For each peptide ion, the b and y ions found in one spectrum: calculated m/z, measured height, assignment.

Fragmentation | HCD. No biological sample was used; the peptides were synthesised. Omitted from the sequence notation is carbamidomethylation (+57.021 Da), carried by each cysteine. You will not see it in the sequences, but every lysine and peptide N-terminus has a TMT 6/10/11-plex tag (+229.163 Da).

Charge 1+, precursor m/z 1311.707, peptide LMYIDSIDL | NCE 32
343.254 52 b1
474.295 64 b2
637.358 82 b3
750.442 32 b4
865.469 100 b5
952.501 47 b6
1065.585 16 b7
1180.612 31 b8

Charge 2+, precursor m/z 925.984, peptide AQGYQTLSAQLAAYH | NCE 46
156.077 100 y1
301.207 20 b1
319.140 10 y2
390.177 2 y3
429.266 18 b2
486.287 25 b3
649.351 22 b4
777.409 20 b5
878.457 12 b6
991.541 4 b7
1078.573 3 b8
1149.610 1 b9

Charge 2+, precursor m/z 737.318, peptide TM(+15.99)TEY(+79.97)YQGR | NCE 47
175.119 100 y1
232.140 60 y2
331.218 55 b1
360.199 23 y3
478.253 7 b2
523.262 19 y4
708.344 15 b4
766.292 18 y5
895.335 24 y6
951.373 4 b5
996.382 11 y7

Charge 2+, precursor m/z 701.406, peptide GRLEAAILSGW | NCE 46
205.097 75 y1
262.119 45 y2
287.192 7 b1
349.151 4 y3
378.732 49 b5 2+
414.250 90 b6 2+
443.293 21 b2
470.793 28 b7 2+
527.335 6 b8 2+
556.377 5 b3
685.419 48 b4
756.457 61 b5
827.494 100 b6
940.578 22 b7
1053.662 3 b8
1140.694 2 b9